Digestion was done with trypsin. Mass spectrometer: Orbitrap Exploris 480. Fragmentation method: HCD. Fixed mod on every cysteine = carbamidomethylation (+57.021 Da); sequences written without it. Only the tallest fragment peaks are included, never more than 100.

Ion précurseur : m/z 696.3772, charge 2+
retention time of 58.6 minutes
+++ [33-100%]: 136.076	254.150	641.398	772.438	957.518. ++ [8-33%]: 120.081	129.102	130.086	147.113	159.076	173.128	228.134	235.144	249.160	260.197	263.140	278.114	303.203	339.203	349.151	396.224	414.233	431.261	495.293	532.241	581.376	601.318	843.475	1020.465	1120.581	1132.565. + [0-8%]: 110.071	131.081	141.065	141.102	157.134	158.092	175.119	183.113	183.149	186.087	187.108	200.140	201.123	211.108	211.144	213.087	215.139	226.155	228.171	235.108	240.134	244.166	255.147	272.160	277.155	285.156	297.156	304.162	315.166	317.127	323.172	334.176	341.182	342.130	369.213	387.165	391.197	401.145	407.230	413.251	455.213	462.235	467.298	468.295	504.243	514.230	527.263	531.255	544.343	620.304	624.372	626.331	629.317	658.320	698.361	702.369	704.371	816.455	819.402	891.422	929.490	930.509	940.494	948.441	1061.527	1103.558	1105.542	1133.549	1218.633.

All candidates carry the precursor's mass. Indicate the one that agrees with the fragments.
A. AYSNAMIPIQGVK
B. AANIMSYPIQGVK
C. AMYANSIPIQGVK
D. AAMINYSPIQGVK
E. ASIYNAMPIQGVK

Option: E; peptide: ASIYNAMPIQGVK. Looking at matched b and y ions, we get 6 for A, 5 for B, 5 for C, 5 for D and 12 for E.

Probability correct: 90%
Assignments: 129.10 is y1-H2O, 130.09 is y1-NH3, 131.08 is a2, 136.08 is imm(Y), 141.07 is b2-H2O, 147.11 is y1, 158.09 is int NA-CO, 159.08 is b2, 173.13 is int SI-CO, 183.11 is int SI-H2O, 183.15 is int PI-CO, 186.09 is int NA, 201.12 is int SI, 211.14 is int PI, 228.17 is y2-H2O, 244.17 is a3, 249.16 is int IY-CO, 254.15 is b3-H2O, 272.16 is b3, 277.16 is int IY, 278.11 is int YN, 285.16 is int QGV, 303.20 is y3, 317.13 is int NAM, 339.20 is int PIQ, 349.15 is int YNA, 391.20 is int IYN, 396.22 is int PIQG, 413.25 is y4-H2O, 414.23 is y4-NH3, 431.26 is y4, 462.24 is int IYNA, 495.29 is int PIQGV, 531.26 is b5-H2O, 532.24 is b5-NH3, 544.34 is y5, 620.30 is b6, 624.37 is y6-NH3, 641.40 is y6, 772.44 is y7, 843.48 is y8, 940.49 is y9-NH3, 957.52 is y9, 1103.56 is y10-NH3, 1120.58 is y10